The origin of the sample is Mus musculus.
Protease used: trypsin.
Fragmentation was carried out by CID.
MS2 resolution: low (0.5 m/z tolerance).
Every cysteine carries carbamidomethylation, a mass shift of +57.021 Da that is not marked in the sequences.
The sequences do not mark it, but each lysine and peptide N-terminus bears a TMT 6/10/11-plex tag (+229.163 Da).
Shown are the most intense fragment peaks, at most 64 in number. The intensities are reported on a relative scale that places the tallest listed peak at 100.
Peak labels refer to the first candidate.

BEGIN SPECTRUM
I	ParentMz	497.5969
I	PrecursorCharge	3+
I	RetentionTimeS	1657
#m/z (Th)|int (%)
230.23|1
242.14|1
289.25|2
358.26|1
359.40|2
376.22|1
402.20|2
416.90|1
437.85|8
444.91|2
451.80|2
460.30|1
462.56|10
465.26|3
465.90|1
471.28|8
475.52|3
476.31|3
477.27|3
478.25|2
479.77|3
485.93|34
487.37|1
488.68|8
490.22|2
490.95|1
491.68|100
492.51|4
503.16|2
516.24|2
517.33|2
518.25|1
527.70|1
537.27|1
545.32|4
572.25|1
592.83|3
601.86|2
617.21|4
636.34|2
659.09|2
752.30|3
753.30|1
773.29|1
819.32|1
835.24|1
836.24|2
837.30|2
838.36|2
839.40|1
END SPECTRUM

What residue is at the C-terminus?
It is arginine (R).

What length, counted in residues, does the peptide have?
It has 12 residues.

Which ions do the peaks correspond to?
617.21 y5+ | 437.85 b7++ | 545.32 b9++ +NT | 601.86 b10++ +L | 485.93 b8-H2O++ | 592.83 b10-H2O++ | 491.68 parent-H2O+++

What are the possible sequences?
1) EAAASNTNTLNR - 0.99